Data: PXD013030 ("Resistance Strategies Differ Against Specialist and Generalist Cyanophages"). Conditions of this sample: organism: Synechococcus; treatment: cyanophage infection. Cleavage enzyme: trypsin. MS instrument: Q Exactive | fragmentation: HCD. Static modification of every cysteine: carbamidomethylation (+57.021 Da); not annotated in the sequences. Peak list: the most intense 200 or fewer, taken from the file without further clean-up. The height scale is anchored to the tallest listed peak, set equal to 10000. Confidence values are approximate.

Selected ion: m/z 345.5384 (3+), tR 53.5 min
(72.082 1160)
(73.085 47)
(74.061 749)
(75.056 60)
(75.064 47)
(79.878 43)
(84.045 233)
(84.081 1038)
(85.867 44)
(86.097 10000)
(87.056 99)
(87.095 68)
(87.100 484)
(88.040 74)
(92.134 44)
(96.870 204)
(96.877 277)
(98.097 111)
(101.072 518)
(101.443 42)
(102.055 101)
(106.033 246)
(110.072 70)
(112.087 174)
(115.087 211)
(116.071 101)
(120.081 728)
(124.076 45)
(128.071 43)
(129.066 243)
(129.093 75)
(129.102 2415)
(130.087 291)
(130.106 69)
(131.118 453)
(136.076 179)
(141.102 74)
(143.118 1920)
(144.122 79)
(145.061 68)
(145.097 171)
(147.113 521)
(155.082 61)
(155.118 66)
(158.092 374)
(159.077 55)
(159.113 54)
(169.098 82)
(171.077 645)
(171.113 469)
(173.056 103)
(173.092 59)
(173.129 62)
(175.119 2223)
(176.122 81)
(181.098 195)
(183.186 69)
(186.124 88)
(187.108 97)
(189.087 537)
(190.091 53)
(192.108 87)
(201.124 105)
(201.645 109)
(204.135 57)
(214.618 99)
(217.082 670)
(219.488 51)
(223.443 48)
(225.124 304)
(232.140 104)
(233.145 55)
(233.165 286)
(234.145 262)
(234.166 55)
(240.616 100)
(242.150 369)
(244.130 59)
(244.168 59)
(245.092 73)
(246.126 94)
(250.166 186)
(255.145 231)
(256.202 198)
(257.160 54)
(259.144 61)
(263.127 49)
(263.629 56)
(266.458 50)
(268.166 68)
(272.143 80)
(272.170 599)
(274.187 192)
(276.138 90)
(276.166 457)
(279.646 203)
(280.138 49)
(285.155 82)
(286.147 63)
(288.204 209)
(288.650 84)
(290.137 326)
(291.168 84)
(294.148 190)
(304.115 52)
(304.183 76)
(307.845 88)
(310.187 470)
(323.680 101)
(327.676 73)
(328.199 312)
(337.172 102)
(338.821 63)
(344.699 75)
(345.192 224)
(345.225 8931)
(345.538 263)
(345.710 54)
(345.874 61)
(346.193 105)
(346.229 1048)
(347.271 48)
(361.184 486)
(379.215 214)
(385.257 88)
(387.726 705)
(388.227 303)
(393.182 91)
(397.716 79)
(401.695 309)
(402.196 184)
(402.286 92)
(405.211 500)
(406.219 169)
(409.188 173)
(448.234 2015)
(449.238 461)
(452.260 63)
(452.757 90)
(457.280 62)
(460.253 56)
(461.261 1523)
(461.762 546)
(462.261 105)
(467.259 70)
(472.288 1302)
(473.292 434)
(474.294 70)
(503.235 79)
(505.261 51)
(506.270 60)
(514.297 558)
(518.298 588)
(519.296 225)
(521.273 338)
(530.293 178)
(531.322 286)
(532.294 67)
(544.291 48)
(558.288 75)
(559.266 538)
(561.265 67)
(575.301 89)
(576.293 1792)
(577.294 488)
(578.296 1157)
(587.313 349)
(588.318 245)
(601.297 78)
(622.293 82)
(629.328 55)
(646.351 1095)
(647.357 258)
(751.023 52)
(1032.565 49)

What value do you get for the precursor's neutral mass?
1033.593 Da, obtained as 3 × (m/z − 1.00728).

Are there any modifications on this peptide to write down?
No reportable modification.

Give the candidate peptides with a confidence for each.
LFKDEVRK
Probability correct: 0.99

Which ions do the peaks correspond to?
[(86.097, "imm. L/I"), (129.102, "y(1)-H2O"), (461.261, "y(7) 2+"), (72.082, "imm. V"), (646.351, "y(5)"), (84.081, "imm. K-NH3"), (74.061, "y(1) 2+"), (120.081, "imm. F"), (387.726, "y(6) 2+"), (514.297, "y(4)-NH3"), (461.762, "y(7) 2+ 13C"), (147.113, "y(1)"), (87.100, "imm. L/I 13C"), (388.227, "y(6) 2+ 13C"), (130.087, "y(1)-NH3"), (233.165, "a(2)"), (531.322, "y(4)"), (345.538, "parent 3+"), (647.357, "y(5) 13C"), (84.045, "imm. E-H2O"), (379.215, "y(6)-NH3 2+"), (112.087, "imm. R-NH3"), (201.645, "y(3) 2+"), (462.261, "y(7) 2+ 13C2"), (102.055, "imm. E"), (323.680, "y(5) 2+"), (402.286, "y(3)"), (307.845, "y(7) 3+"), (385.257, "y(3)-NH3"), (186.124, "b(3)-H2O 2+"), (88.040, "imm. D"), (130.106, "y(1)-H2O 13C"), (452.260, "y(7)-H2O 2+"), (345.874, "parent 3+ 13C"), (244.130, "b(4)-NH3 2+"), (629.328, "y(5)-NH3"), (257.160, "y(4)-H2O 2+"), (73.085, "imm. V 13C")]